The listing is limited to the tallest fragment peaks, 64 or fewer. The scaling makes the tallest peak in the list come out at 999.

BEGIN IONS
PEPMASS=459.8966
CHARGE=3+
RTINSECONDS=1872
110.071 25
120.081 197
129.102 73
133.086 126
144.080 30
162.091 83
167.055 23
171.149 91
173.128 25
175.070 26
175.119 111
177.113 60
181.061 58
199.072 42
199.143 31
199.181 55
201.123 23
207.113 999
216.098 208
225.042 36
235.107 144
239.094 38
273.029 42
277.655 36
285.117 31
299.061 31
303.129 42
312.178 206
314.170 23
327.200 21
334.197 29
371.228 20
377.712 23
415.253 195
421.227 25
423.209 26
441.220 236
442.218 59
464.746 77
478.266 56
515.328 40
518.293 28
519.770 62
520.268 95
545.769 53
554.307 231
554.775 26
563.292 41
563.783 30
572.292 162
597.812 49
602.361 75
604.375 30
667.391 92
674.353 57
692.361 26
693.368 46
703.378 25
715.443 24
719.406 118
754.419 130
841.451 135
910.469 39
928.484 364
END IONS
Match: SFSQSSSLIQ(+0.98)HR
Assignment confidence: firm, 99%
Monoisotopic mass: 1376.6684 Da; Precursor error: -0.3 ppm; Bonds covered: 9 of 11; Organism: Homo sapiens; Measured neutral mass: 1376.668 Da
Identified fragments:
m/z 207.113: a2
m/z 928.484: y8
m/z 441.220: y3
m/z 554.307: y4
m/z 216.098: int(SQ)
m/z 312.178: y2
m/z 120.081: Imm-F
m/z 572.292: y10(2+)
m/z 235.107: b2
m/z 841.451: y7
m/z 754.419: y6
m/z 175.119: y1
m/z 667.391: y5
m/z 464.746: y8(2+)
m/z 519.770: y9-H2O(2+)
m/z 303.129: int(SQS)
m/z 563.292: y10-H2O(2+)
m/z 910.469: y8-H2O
m/z 277.655: y4(2+)
m/z 285.117: int(SQS-H2O)
m/z 563.783: y10-NH3(2+)
m/z 334.197: y5(2+)
m/z 423.209: y3-H2O
m/z 175.070: int(SS)
m/z 421.227: y7(2+)
m/z 173.128: int(SL-CO)
m/z 110.071: Imm-H
m/z 201.123: int(SL)
m/z 377.712: y6(2+)

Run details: Taxonomy: Homo sapiens. Protein digestion was performed with trypsin. Fragmentation = HCD.